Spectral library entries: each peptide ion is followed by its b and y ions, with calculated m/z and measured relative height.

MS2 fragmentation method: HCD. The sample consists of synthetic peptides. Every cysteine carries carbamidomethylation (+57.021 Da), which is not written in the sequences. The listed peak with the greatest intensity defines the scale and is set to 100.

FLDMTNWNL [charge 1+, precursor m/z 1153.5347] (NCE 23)
546.267 / 18 (y4+)
647.315 / 23 (y5+)
722.318 / 45 (b6+)
908.397 / 100 (b7+)
1022.440 / 69 (b8+)

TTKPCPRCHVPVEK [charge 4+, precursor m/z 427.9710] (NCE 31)
147.113 / 25 (y1+)
203.103 / 9 (b2+)
236.642 / 42 (y4++)
276.155 / 40 (y2+)
286.176 / 4 (y5++)
331.198 / 2 (b3+)
375.224 / 15 (y3+)
380.180 / 13 (b9+++)
460.229 / 13 (y11+++)
472.277 / 94 (y4+)
501.236 / 4 (b8++)
502.927 / 8 (y12+++)
512.771 / 15 (y8++)
536.610 / 3 (y13+++)
569.766 / 100 (b9++)
588.281 / 3 (b5+)
619.300 / 15 (b10++)
641.313 / 3 (y10++)
689.840 / 24 (y11++)
717.361 / 2 (b12++)

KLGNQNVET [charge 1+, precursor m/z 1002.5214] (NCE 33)
242.186 / 5 (b2+)
249.108 / 4 (y2+)
299.208 / 7 (b3+)
541.309 / 41 (b5+)
590.278 / 5 (y5+)
655.352 / 54 (b6+)
704.321 / 3 (y6+)
754.421 / 100 (b7+)
761.342 / 5 (y7+)
874.427 / 10 (y8+)
883.463 / 88 (b8+)

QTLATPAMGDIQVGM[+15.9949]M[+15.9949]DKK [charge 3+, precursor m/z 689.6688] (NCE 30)
147.113 / 13 (y1+)
230.114 / 16 (b2+)
275.208 / 15 (y2+)
343.198 / 3 (b3+)
420.701 / 2 (y7++)
484.731 / 2 (y8++)
515.282 / 2 (b5+)
537.270 / 3 (y4+)
541.273 / 6 (y9++)
627.297 / 6 (y11++)
692.817 / 12 (y12++)
728.336 / 3 (y13++)
741.327 / 27 (y6+)
776.862 / 100 (y14++)
827.386 / 24 (y15++)
840.395 / 18 (y7+)
862.904 / 10 (y16++)
919.446 / 12 (y17++)
968.454 / 29 (y8+)
1081.538 / 9 (y9+)
1253.586 / 7 (y11+)